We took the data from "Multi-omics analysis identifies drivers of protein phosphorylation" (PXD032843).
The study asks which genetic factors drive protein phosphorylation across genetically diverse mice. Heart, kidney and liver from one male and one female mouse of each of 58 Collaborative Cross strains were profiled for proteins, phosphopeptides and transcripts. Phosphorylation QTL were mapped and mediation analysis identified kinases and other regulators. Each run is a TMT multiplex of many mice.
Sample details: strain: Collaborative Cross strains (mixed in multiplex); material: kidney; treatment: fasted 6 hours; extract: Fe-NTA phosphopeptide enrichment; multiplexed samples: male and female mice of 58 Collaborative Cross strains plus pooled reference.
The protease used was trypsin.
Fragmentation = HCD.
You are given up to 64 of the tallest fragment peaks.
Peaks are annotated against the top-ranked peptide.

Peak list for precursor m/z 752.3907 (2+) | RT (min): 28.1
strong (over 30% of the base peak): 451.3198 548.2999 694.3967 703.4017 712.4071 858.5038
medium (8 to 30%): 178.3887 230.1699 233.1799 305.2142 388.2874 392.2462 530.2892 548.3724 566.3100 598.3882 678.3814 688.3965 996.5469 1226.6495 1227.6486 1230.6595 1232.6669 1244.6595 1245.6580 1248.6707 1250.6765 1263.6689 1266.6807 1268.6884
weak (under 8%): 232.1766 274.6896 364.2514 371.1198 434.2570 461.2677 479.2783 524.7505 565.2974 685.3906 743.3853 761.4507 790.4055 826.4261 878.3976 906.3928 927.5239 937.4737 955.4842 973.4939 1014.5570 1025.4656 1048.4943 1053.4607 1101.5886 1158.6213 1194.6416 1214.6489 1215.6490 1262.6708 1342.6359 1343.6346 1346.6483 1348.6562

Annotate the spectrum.
y1 +K(tmtpro) (451.3198); y2 +F (598.3882); y3 +Y (761.4507); y4 +P (858.5038); b1 +(tmtpro)-S (392.2462); b2 +S (479.2783); b5 +S(ph)PY (906.3928); b6 +F (1053.4607); y5-H3PO4 (927.5239); y6-H3PO4 (1014.5570); b2-H2O (461.2677); b3-H3PO4 (548.2999); b6-H3PO4 (955.4842); a1 (364.2514); a5 (878.3976); a6 (1025.4656); precursor-H3PO4(2+) (703.4017); precursor-H2O(2+) (743.3853); intact tag (305.2142)

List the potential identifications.
(tmtpro)-SSS(ph)PYFK(tmtpro)
Confidence: firm, 99%